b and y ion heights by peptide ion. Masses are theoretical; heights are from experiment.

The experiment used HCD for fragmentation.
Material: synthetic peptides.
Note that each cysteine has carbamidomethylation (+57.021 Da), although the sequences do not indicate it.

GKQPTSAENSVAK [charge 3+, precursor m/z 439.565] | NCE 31
147.113 36 y1
159.113 5 y3^2
186.124 56 b2
218.150 85 y2
256.645 14 b5^2
300.161 3 b6^2
314.182 48 b3
317.218 27 y3
335.680 2 b7^2
359.690 4 y7^2
403.206 2 y8^2
404.250 39 y4
411.235 10 b4
457.222 2 b9^2
500.738 2 b10^2
502.256 9 y10^2
512.283 12 b5
518.293 95 y5
566.286 2 y11^2
599.315 13 b6
647.336 100 y6
670.352 12 b7
718.373 54 y7
799.394 4 b8
805.405 64 y8
906.453 7 y9

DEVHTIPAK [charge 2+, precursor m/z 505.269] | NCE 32
147.113 49 y1
218.150 12 y2
245.077 62 b2
315.203 100 y3
333.700 34 y6^2
383.235 30 y7^2
481.204 17 b4
529.334 30 y5
582.252 31 b5
666.393 39 y6
695.336 30 b6

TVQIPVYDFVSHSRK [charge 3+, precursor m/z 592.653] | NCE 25
201.123 19 b2
329.182 22 b3
442.266 5 b4
569.786 3 y9^2
614.337 2 y5
619.320 2 y10^2
667.846 100 y11^2
724.388 24 y12^2
788.418 63 y13^2
860.474 2 y7
1334.685 4 y11

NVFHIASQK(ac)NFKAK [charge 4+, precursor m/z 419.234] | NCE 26
147.113 19 y1
214.119 8 b2
218.150 13 y2
247.160 1 y4^2
302.512 2 y7^3
304.182 4 y5^2
331.522 7 y8^3
346.245 9 y3
389.235 33 y6^2
438.582 43 y11^3
453.264 15 y7^2
487.605 100 y12^3
493.313 17 y4
496.780 65 y8^2
498.246 4 b4
520.628 12 y13^3
532.298 39 y9^2
588.840 48 y10^2
607.356 26 y5
657.370 15 y11^2
682.367 1 b6
730.904 1 y12^2
777.462 19 y6
992.552 5 y8
1063.589 3 y9

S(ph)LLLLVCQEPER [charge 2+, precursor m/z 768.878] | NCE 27
175.119 5 y1
281.090 17 b2
394.174 84 b3
401.214 26 y3
409.677 2 y6^2
459.211 3 y7^2
507.258 22 b4
515.753 6 y8^2
530.257 11 y4
572.295 9 y9^2
620.342 7 b5
628.837 7 y10^2
658.315 15 y5
719.410 3 b6
818.346 77 y6
917.415 94 y7
1030.499 100 y8
1143.583 66 y9
1256.667 3 y10

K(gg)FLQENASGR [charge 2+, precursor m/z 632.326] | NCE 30
175.119 3 y1
232.140 5 y2
319.172 9 y3
390.214 24 b2
503.298 23 b3
504.252 15 y5
631.356 5 b4
633.295 34 y6
760.399 4 b5
761.354 55 y7
874.442 100 b6
945.479 2 b7
1021.506 32 y9

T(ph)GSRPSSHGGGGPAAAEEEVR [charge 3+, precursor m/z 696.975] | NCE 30
175.119 26 y1
274.187 52 y2
403.230 10 y3
445.679 32 b8^2
474.190 33 b9^2
486.243 69 y9^2
502.701 22 b10^2
531.212 19 b11^2
532.273 31 y4
559.722 41 b12^2
600.286 10 y13^2
608.249 10 b13^2
643.767 17 b14^2
661.315 65 y5
668.816 63 y14^2
679.286 33 b15^2
712.332 16 y15^2
714.804 16 b16^2
732.352 92 y6
779.326 11 b17^2
803.389 86 y7
804.374 67 y17^2
874.427 26 y8
908.368 12 b19^2
957.903 8 b20^2
971.479 85 y9
1028.501 36 y10
1085.522 35 y11
1142.544 43 y12
1199.565 100 y13

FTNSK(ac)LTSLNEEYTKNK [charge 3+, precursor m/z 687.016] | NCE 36
147.113 46 y1
249.123 58 b2
261.156 87 y2
389.251 53 y3
490.298 64 y4
513.249 9 y8^2
613.307 9 y10^2
620.304 16 b5
653.362 82 y5
663.830 47 y11^2
782.404 75 y6
905.963 12 y15^2
911.447 50 y7
1025.490 100 y8
1138.574 33 y9
1225.606 74 y10
1326.654 99 y11
1439.738 46 y12